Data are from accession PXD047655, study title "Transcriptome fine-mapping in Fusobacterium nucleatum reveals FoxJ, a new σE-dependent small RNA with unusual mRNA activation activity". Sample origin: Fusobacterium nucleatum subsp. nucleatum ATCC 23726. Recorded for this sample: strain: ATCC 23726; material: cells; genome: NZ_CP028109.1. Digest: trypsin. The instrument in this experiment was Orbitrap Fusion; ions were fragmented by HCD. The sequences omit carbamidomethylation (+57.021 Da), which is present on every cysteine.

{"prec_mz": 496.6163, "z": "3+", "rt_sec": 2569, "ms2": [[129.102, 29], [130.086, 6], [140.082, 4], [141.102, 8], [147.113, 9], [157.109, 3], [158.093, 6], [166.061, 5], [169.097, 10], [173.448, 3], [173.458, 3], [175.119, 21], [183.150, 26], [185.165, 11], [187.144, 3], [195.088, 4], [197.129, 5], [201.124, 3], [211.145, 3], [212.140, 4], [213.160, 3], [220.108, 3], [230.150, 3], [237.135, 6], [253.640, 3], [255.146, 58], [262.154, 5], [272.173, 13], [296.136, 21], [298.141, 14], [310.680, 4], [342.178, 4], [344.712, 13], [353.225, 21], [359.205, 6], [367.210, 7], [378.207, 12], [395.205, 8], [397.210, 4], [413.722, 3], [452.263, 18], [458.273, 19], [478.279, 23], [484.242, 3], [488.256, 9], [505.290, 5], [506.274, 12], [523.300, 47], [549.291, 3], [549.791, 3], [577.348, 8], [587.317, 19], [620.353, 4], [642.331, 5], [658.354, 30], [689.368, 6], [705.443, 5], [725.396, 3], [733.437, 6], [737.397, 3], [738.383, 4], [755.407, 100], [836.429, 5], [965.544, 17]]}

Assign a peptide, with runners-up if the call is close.
KVTGHPIPAEVSPR
Match confidence: very high

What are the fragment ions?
{"141.102": "internal PA-CO", "157.109": "y1-H2O", "158.093": "y1-NH3", "169.097": "internal PA", "175.119": "y1", "195.088": "internal GH", "201.124": "internal VT", "211.145": "b2-NH3", "253.640": "b5-NH3 2+", "255.146": "y2-NH3", "262.154": "b5 2+", "272.173": "y2", "296.136": "internal TGH", "298.141": "internal PAE", "310.680": "b6 2+", "342.178": "y3-NH3", "359.205": "y3", "378.207": "y7 2+", "395.205": "internal VTGH", "397.210": "internal PAEV", "458.273": "y4", "484.242": "internal PAEVS", "505.290": "b5-H2O", "506.274": "b5-NH3", "523.300": "b5", "587.317": "y5", "620.353": "b6", "658.354": "y6", "705.443": "a7", "733.437": "b7", "737.397": "y7-H2O", "738.383": "y7-NH3", "755.407": "y7", "965.544": "y9"}

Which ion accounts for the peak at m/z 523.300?
That peak, m/z 523.300, is b5: the first 5 residues (KVTGH), charge 1+.

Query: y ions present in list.
y1, y2, y3, y4, y5, y6, y7 and y9.

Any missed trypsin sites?
1: after K1.